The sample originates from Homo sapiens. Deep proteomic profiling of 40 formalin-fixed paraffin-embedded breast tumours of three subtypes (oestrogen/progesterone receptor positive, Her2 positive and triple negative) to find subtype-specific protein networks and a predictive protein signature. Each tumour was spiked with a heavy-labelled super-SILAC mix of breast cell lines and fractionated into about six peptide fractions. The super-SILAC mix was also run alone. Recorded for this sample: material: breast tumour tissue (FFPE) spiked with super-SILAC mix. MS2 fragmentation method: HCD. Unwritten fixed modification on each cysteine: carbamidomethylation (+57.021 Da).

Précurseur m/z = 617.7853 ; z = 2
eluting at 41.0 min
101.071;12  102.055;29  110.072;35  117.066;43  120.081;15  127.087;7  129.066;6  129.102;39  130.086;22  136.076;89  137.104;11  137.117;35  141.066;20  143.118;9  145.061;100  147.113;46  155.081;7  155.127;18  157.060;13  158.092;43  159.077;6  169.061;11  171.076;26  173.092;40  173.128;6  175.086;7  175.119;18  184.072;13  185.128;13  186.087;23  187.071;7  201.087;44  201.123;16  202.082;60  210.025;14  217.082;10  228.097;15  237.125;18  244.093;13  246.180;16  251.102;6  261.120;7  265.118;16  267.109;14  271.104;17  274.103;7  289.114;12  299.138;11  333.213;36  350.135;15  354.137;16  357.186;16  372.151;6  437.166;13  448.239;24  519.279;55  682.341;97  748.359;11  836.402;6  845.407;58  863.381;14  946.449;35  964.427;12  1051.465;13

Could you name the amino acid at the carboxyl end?
K (lysine).

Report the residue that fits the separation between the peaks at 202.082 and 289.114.
Observed difference: 87.032. Matching residue: serine (S). Residue mass: 87.032.

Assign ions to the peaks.
117.07 (a2) | 129.10 (y1-H2O) | 130.09 (y1-NH3) | 136.08 (immonium Y) | 145.06 (b2) | 147.11 (y1) | 159.08 (AD-CO internal) | 184.07 (b3-H2O) | 187.07 (AD internal) | 202.08 (b3) | 237.13 (TY-CO internal) | 246.18 (y2) | 261.12 (a4) | 265.12 (TY internal) | 271.10 (b4-H2O) | 274.10 (ADS internal) | 289.11 (b4) | 333.21 (y3) | 350.14 (YAD internal) | 372.15 (b5-H2O) | 437.17 (YADS internal) | 448.24 (y4) | 519.28 (y5) | 682.34 (y6) | 845.41 (y7) | 946.45 (y8)

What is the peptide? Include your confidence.
SGGSTYYADSVK (firm)

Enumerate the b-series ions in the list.
b2, b3 and b4.

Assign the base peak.
Ion b2 is the peak at m/z 145.061: the first 2 residues (SG), charge 1+.

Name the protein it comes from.
Immunoglobulin heavy variable 3-53 (IGHV3-53, P01767), residues 72 to 83 (not unique: other genes encoding it, 1).

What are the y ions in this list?
y1, y2, y3, y4, y5, y6, y7 and y8.